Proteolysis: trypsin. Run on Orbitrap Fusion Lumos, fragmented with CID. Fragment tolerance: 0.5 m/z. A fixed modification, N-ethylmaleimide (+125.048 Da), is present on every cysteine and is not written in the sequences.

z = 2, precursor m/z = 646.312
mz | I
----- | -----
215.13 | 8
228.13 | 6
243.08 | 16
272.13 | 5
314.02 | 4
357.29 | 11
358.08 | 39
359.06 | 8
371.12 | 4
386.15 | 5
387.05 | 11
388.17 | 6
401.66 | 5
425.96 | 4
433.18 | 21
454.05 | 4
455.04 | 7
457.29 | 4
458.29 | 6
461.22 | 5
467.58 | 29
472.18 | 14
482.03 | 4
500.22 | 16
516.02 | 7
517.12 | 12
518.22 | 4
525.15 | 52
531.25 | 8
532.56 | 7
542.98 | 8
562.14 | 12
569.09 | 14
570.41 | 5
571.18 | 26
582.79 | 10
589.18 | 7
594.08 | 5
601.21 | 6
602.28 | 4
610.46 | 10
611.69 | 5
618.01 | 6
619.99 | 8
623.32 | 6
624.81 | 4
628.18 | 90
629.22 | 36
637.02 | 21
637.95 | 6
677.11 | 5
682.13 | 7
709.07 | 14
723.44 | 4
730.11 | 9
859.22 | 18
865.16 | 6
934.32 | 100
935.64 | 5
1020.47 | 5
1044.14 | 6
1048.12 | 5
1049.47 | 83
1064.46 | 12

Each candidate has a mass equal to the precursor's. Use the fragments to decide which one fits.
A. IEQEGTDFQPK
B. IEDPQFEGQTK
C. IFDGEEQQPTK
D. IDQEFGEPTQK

IEDPQFEGQTK, choice B.

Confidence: secure
Marked peaks:
ion	m/z
a2	215.13
b2	243.08
b3	358.08
b3 M+1	359.06
y4	433.18
b4	455.04
y8++	467.58
y9++	525.15
y5	562.14
precursor-H2O++	637.02
y6	709.07
b6	730.11
b7	859.22
y8	934.32
b9	1044.14
y9	1049.47